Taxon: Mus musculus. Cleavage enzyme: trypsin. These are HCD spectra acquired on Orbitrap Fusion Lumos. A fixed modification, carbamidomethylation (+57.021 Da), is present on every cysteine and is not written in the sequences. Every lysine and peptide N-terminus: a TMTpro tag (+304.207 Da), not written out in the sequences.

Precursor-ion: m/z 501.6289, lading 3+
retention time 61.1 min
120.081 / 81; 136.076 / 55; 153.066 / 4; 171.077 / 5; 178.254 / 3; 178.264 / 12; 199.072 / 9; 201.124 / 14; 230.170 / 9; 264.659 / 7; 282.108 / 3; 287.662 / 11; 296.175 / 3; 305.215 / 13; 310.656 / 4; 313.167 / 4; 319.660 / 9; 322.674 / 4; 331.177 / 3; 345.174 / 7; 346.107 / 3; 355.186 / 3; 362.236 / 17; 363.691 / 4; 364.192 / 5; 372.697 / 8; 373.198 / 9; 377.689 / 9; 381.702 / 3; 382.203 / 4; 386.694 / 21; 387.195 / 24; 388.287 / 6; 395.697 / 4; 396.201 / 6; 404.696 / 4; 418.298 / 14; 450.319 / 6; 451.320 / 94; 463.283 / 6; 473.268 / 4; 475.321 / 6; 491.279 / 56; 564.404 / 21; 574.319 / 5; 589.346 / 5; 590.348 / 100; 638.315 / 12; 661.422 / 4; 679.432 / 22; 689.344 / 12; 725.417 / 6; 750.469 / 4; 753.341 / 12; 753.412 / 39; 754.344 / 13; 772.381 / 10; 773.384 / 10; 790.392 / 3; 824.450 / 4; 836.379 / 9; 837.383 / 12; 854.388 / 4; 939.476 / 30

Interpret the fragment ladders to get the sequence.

Precursor (3+) at m/z 501.6289: neutral mass 1501.865 Da.

y series, reading in from the C-terminus, initial value water plus a proton (19.018):
y1 451.320: +432.302 = K(+304.21)
y2 564.404: +113.084 = L/I
y3 679.432: +115.028 = D
y4 750.469: +71.037 = A
The gap from the last y ion to the whole peptide (MH+) is 752.40, which corresponds to residues not identified by this step

With a proton (1.007) as the starting point, the b ladder from the N-terminus reads:
b1 418.298: +417.291 = L/I with the terminal +304.21
b2 475.321: +57.023 = G
b3 590.348: +115.027 = D
b4 753.412: +163.064 = Y
b5 824.450: +71.038 = A
b6 939.476: +115.026 = D
The last b ion falls 545.39 short of MH+ minus water, which corresponds to perhaps K(+304.21) + L/I (order unknown)

Answer: the peptide is LGDYADLK, with calculated mass 1501.864 Da. The steps do not tell L from I, so the letters chosen there are not shown by the ladders.

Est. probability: 99%
Annotation: 136.076 = Imm-Y | 305.215 = intact tag | 418.298 = b1 | 451.320 = y1 | 475.321 = b2 | 564.404 = y2 | 590.348 = b3 | 661.422 = y3-H2O | 679.432 = y3 | 725.417 = a4 | 750.469 = y4 | 753.412 = b4 | 824.450 = b5 | 939.476 = b6